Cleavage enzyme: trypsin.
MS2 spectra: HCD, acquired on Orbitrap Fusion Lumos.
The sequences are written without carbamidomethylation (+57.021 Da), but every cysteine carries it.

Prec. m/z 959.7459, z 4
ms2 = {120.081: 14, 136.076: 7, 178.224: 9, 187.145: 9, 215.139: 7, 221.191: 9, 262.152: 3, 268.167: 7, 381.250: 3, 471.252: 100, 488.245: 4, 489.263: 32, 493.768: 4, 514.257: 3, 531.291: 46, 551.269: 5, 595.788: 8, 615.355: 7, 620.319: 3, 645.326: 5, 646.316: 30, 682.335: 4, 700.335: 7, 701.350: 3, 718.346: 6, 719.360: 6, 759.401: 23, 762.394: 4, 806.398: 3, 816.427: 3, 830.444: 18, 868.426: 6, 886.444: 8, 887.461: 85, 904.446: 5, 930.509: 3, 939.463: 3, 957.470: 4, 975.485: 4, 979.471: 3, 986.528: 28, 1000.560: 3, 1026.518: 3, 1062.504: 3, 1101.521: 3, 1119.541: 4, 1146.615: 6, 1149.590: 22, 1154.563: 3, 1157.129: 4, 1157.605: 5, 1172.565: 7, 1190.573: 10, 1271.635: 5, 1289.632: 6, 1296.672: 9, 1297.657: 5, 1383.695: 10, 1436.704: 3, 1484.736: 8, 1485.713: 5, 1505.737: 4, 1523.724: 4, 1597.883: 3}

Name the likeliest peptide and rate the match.
1. TLSETWSVASGAVFSPVALFSTLTSFYVGALDPTASR	secure, 99%

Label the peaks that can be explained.
- 120.081: imm F
- 136.076: imm Y
- 187.145: a2
- 215.139: b2
- 262.152: y2
- 268.167: int. PVA
- 381.250: int. PVAL
- 493.768: y10^2
- 514.257: b5-H2O
- 531.291: y5
- 615.355: int. PVALFS
- 646.316: y6
- 700.335: b6-H2O
- 718.346: b6
- 759.401: y7
- 830.444: y8
- 886.444: b8-H2O
- 887.461: y9
- 904.446: b8
- 957.470: b9-H2O
- 975.485: b9
- 986.528: y10
- 1062.504: b10
- 1101.521: b11-H2O
- 1119.541: b11
- 1149.590: y11
- 1157.129: y22^2
- 1172.565: b12-H2O
- 1190.573: b12
- 1271.635: b13-H2O
- 1289.632: b13
- 1296.672: y12
- 1383.695: y13
- 1436.704: b14
- 1484.736: y14
- 1505.737: b15-H2O
- 1523.724: b15

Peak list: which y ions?
y2, y5, y6, y7, y8, y9, y10, y11, y12, y13, y14 and y22.

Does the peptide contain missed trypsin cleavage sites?
It has none.

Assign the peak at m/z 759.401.
m/z 759.401 corresponds to y7, i.e. the last 7 residues (LDPTASR), charge 1+.